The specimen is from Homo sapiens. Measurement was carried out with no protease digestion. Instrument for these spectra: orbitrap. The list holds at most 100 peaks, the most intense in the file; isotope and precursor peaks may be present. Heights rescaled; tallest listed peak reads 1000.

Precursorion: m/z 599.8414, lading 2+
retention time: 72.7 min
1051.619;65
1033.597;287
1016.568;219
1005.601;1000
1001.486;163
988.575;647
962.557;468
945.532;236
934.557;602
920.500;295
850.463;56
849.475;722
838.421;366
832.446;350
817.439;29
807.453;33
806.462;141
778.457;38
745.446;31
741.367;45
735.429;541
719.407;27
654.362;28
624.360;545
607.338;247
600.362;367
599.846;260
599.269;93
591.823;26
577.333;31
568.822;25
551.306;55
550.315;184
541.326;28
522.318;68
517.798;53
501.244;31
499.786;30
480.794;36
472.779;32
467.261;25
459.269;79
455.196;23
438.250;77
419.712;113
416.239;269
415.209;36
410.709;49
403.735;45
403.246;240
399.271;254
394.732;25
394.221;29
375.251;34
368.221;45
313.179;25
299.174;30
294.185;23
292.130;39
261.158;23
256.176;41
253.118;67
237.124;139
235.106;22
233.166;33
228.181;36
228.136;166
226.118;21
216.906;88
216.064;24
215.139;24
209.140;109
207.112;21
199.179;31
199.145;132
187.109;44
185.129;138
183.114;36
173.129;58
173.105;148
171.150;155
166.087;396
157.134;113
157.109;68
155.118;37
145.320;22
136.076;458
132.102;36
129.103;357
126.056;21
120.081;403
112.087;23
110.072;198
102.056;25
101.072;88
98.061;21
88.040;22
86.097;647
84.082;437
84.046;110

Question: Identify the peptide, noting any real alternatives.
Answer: RVFFGKNLAF
Confidence in the match: secure, 99%

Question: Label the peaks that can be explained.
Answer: y1 at 166.087 | y2 at 237.124 | b2 at 256.176 | b3 at 403.246 | b4 at 550.315 | b5 at 607.338 | b6 at 735.429 | b6++ at 368.221 | b7 at 849.475 | b8 at 962.557 | b9 at 1033.597 | b7-NH3 at 832.446 | b7-H2O++ at 416.239 | b8-NH3 at 945.532 | b8-H2O++ at 472.779 | b9-NH3 at 1016.568 | a2 at 228.181 | a3 at 375.251 | a4 at 522.318 | a8 at 934.557 | a9 at 1005.601 | prec++ at 599.846 | internal NLA at 299.174 | imm. K-NH3 at 84.082 | imm. L/I at 86.097 | imm. R-NH3 at 112.087 | imm. F at 120.081

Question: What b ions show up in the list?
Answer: b2, b3, b4, b5, b6, b7, b8 and b9.

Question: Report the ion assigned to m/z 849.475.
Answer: m/z 849.475 = b7; the first 7 residues (RVFFGKN), charge 1+.